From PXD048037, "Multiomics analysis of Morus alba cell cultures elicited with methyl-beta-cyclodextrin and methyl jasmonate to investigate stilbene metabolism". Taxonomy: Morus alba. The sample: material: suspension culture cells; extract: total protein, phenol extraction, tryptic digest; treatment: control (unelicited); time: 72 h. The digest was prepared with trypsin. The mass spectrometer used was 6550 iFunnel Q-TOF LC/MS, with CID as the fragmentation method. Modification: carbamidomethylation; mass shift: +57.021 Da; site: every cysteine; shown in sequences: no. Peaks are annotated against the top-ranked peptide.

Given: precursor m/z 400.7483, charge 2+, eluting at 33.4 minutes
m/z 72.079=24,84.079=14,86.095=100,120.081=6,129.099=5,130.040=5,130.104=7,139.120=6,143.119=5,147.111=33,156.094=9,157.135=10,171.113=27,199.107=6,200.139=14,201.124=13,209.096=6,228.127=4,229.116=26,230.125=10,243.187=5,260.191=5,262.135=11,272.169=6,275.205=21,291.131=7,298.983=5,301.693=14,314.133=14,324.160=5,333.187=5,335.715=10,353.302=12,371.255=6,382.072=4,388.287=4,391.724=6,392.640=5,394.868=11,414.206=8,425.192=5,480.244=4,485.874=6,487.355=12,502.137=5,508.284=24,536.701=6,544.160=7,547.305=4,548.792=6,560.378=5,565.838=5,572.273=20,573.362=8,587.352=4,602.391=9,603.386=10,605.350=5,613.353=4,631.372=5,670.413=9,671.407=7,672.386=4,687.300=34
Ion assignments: 72.079: imm V, 84.079: imm K-NH3, 86.095: imm L/I, 147.111: y1, 171.113: a2, 199.107: b2, 229.116: ID internal, 275.205: y2, 301.693: y5 2+, 314.133: b3, 371.255: y3-NH3, 388.287: y3, 487.355: y4, 602.391: y5
Hits:
1) (+27.99)-GIDVIKK | probable, 85%
Theoretical neutral mass: 799.4804 Da
Mass error: +2.1 ppm
Explained intensity: 44%
Cleavages seen: 5 of 6
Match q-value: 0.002
Protein match: Glutamine synthetase (L484_001109, W9SNP7)
Order taken from the database: G1-I2